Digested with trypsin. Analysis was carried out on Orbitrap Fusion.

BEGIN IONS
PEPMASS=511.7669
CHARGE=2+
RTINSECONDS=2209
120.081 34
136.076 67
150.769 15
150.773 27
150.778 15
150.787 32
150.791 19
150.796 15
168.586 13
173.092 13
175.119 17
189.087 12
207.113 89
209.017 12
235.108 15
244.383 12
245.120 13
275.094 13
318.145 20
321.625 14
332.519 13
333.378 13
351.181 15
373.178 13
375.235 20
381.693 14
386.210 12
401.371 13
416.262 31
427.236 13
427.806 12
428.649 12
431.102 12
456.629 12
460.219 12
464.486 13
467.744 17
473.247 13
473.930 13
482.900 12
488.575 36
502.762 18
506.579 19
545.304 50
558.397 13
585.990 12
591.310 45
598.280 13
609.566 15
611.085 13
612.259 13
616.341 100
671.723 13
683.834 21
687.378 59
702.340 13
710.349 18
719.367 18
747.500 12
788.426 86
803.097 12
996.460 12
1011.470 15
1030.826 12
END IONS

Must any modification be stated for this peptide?
No, none.

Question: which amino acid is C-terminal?
Arginine, written R.

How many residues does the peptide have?
Residues: 10.

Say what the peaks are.
616.341 y6
207.113 a2
788.426 y8
136.076 Y immonium
687.378 y7
545.304 y5
416.262 y4
318.145 b3-H2O
502.762 precursor-H2O²⁺
175.119 y1
235.108 b2
173.092 internal TA
460.219 b5-H2O

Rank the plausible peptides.
AYTAAEVAAR
Chance of being right: 0.99